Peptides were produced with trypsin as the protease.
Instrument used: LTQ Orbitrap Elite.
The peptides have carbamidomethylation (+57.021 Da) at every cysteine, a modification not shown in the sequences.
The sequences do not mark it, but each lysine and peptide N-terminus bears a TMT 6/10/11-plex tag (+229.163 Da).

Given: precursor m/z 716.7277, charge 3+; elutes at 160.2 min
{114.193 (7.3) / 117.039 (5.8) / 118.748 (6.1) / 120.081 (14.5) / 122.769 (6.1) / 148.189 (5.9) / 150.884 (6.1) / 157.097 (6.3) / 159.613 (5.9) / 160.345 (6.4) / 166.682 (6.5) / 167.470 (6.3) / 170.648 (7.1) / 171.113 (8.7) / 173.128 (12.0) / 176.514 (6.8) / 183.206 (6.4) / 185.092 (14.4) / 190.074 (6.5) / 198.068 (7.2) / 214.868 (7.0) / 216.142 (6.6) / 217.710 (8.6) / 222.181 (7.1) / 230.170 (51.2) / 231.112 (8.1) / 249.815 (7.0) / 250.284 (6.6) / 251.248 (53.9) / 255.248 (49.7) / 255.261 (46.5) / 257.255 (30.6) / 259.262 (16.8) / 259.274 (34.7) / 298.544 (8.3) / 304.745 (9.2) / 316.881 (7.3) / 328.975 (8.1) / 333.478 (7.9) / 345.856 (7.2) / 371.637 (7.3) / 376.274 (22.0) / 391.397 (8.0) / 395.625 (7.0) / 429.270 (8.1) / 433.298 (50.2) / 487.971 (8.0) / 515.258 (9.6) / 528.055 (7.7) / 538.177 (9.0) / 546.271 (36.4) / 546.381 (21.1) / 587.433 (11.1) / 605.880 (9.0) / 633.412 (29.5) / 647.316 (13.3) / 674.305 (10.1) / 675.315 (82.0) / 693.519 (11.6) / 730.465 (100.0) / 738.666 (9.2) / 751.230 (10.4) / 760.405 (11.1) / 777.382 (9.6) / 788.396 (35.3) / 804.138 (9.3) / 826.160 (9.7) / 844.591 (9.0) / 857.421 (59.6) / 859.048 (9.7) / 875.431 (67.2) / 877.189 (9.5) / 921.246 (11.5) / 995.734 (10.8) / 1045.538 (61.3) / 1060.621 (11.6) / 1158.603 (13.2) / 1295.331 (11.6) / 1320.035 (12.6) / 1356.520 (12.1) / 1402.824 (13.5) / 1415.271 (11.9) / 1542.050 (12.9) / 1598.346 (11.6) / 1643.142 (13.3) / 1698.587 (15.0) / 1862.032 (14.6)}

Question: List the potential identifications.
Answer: SGGDELSLGLEMPSLGK
P(correct): 99%

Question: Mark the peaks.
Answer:
tag ion: 230.170
y1: 376.274
y2: 433.298
b4: 546.271
y3: 546.381
y4: 633.412
a5: 647.316
b5: 675.315
y5: 730.465
a6: 760.405
b6: 788.396
b7-H2O: 857.421
b7: 875.431
b9: 1045.538

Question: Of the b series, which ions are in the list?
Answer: b4, b5, b6, b7 and b9.

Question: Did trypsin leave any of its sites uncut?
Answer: None were missed.